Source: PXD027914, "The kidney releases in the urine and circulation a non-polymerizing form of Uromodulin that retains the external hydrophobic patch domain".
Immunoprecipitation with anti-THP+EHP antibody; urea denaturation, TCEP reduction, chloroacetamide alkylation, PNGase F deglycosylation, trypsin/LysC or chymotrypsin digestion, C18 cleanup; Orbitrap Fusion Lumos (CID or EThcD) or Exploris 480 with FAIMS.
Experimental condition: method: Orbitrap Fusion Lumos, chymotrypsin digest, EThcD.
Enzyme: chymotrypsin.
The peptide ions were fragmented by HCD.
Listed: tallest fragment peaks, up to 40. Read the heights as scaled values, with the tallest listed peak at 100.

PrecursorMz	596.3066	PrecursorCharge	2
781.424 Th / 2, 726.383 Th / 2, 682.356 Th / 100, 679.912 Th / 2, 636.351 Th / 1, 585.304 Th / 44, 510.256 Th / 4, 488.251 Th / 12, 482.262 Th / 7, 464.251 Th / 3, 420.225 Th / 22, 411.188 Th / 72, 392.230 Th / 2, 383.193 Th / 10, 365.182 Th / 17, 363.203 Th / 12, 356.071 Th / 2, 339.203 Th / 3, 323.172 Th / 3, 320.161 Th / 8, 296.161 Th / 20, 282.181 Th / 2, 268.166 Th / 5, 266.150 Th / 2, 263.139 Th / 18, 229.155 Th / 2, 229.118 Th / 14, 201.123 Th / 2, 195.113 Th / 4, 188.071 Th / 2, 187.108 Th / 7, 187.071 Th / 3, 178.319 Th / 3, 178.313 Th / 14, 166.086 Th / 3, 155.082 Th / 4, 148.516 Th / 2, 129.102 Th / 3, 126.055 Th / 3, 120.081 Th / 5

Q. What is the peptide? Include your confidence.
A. [-17.0265]-QALDVPPPAGPF - high

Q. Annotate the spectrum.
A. immonium F = 120.08; a2 = 155.08; y1 = 166.09; internal PP = 195.11; internal LD-28 = 201.12; internal LD = 229.12; y2 = 263.14; internal PPA = 266.15; a3 = 268.17; b3 = 296.16; y3 = 320.16; internal PPAG = 323.17; internal PPPA = 363.20; a4 = 383.19; b4 = 411.19; internal PPPAG = 420.23; a5 = 482.26; y5 = 488.25; b5 = 510.26; y6 = 585.30; y7 = 682.36; y8 = 781.42

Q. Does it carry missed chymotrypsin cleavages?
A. 1 left uncut: after L3.

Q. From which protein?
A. Napsin-A (NAPSA, O96009), residues 359 to 370.

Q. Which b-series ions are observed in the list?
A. b3, b4 and b5.

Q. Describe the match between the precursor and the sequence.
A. m/z calculated: 596.3059. Resulting error: +1.2 ppm.